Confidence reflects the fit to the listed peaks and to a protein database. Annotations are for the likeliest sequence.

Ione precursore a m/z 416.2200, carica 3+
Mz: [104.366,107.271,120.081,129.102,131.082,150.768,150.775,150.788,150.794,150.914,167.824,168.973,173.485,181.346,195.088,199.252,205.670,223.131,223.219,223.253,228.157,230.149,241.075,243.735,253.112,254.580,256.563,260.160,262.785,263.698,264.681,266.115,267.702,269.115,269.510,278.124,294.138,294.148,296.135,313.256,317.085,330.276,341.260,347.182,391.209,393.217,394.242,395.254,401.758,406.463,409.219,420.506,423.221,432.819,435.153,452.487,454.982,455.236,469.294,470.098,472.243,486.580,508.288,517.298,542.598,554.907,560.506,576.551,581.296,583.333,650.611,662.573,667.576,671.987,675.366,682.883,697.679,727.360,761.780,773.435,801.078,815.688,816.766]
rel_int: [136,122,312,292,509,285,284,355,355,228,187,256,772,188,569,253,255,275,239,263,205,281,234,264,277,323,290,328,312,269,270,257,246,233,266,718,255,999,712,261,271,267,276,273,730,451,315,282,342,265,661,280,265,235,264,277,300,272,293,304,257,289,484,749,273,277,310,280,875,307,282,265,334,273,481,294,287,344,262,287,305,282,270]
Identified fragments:
* 294.148 = y2
* 393.217 = y3
* 581.296 = y5
* 195.088 = b2
* 296.135 = b3
* 409.219 = b4
* 508.288 = b5
* 129.102 = y1-H2O
* 230.149 = y2-CH4SO
* 517.298 = y5-CH4SO
* 675.366 = y7-CH4SO
* 278.124 = b3-H2O
* 391.209 = b4-H2O
Candidate peptides:
#1 GHTLVSASTVM(+15.99)K: 0.99
Calculated mass: 1245.6387 Da
Precursor error: -0.4 ppm
Matched intensity: 29%
Bond coverage: 7 of 11
Source protein: Large ribosomal subunit protein uL18c (CHLRE_01g052100v5, A8HNJ8)
Organism: Chlamydomonas reinhardtii
Neutral mass: 1245.638 Da

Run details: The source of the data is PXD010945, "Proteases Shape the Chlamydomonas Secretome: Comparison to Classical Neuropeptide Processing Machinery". Species sampled: Chlamydomonas reinhardtii. Recorded for this sample: material: soluble secretome of mating gametes; extract: SDS-PAGE gel slice, tryptic digest. Protease used: trypsin. Run on Orbitrap Fusion.